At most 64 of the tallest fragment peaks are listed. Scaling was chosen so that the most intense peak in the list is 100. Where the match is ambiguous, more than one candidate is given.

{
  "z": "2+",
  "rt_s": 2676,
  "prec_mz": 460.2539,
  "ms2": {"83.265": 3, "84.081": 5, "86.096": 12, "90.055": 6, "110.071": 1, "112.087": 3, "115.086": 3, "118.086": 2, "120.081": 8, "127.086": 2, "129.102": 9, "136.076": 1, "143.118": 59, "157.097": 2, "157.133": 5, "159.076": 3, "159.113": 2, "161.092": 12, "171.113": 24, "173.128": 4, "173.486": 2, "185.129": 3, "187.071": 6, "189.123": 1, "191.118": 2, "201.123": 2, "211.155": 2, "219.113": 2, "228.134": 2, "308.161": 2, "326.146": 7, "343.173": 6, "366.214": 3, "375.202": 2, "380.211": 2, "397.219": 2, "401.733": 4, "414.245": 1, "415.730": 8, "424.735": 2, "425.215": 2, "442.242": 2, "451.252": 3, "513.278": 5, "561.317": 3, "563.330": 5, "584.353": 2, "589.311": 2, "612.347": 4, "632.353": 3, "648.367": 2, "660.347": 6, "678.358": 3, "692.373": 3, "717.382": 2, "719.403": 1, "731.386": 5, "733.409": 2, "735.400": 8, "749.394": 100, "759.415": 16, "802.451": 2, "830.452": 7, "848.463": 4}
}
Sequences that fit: {"AVGERVFAA": 0.99}
Theoretical neutral mass: 918.4923 Da
Precursor error: +1.0 ppm
Share of listed intensity explained: 75%
Cleavages seen: 8 of 8
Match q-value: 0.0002
Measured neutral mass: 918.493 Da
Interpreted peaks: y_1 (90.06), R-NH3 immonium (112.09), F immonium (120.08), int(VG-CO) (129.10), a_2 (143.12), int(VG) (157.10), int(GE-CO) (159.08), y_2 (161.09), b_2 (171.11), int(GE) (187.07), int(FA-CO) (191.12), int(FA) (219.11), b_3 (228.13), y_3 (308.16), int(GER) (343.17), y_7^2+ (375.20), b_7^2+ (380.21), b_8^2+ (415.73), y_8^2+ (424.74), int(VGER) (442.24), parent-H2O^2+ (451.25), b_5 (513.28), y_5 (563.33), a_6 (584.35), b_6 (612.35), y_6 (692.37), y_7-H2O (731.39), y_7 (749.39), b_7 (759.42), b_8 (830.45), y_8 (848.46)

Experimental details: This one is from Homo sapiens. Experimental condition: run type: fraction series; strain: SK-N-MC expressing HLA-A*02:01; material: cells; health: Ewing sarcoma; treatment: interferon gamma; dose: 100 IU/mL; time: 24 h; extract: HLA class I peptides (bb7.2 immunoprecipitation); fraction: 5. Enzyme: none (no digestion step). The spectra come from Orbitrap Fusion, and fragmentation was by HCD.